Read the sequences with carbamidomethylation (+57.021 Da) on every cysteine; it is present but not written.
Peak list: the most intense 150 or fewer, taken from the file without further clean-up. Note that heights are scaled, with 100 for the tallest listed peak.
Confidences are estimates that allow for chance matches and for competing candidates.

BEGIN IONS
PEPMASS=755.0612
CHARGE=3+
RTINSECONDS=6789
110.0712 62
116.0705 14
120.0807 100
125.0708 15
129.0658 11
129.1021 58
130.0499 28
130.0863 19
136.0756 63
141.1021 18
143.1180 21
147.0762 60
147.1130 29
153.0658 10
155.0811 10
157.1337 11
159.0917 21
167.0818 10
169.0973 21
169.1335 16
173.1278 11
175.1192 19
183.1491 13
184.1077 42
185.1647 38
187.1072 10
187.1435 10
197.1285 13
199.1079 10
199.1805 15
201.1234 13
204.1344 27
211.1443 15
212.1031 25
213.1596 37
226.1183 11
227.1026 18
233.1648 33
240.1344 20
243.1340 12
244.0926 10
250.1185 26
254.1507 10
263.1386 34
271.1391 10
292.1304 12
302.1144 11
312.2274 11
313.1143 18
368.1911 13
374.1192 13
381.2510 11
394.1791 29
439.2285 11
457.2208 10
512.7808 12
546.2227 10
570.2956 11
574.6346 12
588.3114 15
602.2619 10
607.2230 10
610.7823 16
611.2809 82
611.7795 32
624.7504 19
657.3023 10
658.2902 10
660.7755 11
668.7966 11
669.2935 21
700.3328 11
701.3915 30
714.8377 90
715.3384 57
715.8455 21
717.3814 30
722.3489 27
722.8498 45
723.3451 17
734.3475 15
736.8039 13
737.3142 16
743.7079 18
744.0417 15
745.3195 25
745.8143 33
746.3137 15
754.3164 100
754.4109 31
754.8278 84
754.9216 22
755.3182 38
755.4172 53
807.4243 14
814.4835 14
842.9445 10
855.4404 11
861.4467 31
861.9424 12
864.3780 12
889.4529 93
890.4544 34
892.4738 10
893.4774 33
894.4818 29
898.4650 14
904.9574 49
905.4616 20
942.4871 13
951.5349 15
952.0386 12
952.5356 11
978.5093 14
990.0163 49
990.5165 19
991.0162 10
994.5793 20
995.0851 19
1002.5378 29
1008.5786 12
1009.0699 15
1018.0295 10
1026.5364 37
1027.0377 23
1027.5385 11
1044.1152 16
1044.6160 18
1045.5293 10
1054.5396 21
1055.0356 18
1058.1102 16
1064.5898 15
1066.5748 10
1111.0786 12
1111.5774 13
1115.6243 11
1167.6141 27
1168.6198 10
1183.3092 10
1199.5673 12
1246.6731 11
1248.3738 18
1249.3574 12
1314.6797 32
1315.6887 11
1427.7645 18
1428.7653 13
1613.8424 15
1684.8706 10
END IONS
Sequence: NPPAAQAWLFTDHLIQQQGK
How sure: 99%
Other contenders: none found
Mass error: +3.2 ppm; Bond coverage: 13 of 19; Protein: Polypeptide N-acetylgalactosaminyltransferase (GALNT16, A6QLD9); Location: 466-485; Protein's organism: Bos taurus; Residues whose order the peaks leave open: N1-P2, P3-A4, A5-Q6, T11-D12
Peak annotations:
  147.1130 y1
  204.1344 y2
  588.3114 y5
  701.3915 y6
  814.4835 y7
  951.5349 y8
  1167.6141 y10
  1314.6797 y11
  1427.7645 y12
  1613.8424 y13
  807.4243 y13++
  1684.8706 y14
  842.9445 y14++
  942.4871 y16++
  1026.5364 y18++
  212.1031 b2
  129.1021 y1-H2O
  130.0863 y1-NH3
  187.1072 y2-NH3
  898.4650 y15-NH3++
  1018.0295 y18-NH3++
  292.1304 b3-NH3
  184.1077 a2
  240.1344 int(PAA)
  271.1391 int(AAQ)
  368.1911 int(PAAQ)
  439.2285 int(PAAQA)
  457.2208 int(AQAW)
  110.0712 immonium H
  120.0807 immonium F
  159.0917 immonium W
  952.5356 y8 isotope
  1027.0377 y18++ isotope
  1027.5385 y18++ 2nd isotope
  1168.6198 y10 isotope
  1315.6887 y11 isotope
  1428.7653 y12 isotope

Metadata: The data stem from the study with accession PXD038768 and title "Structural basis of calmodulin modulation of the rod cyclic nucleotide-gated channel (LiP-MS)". The sample material stems from Bos taurus. Sample details: material: rod outer segment membranes. Digestion: trypsin. Peptides were fragmented with HCD and the spectra were recorded on Orbitrap Exploris 480.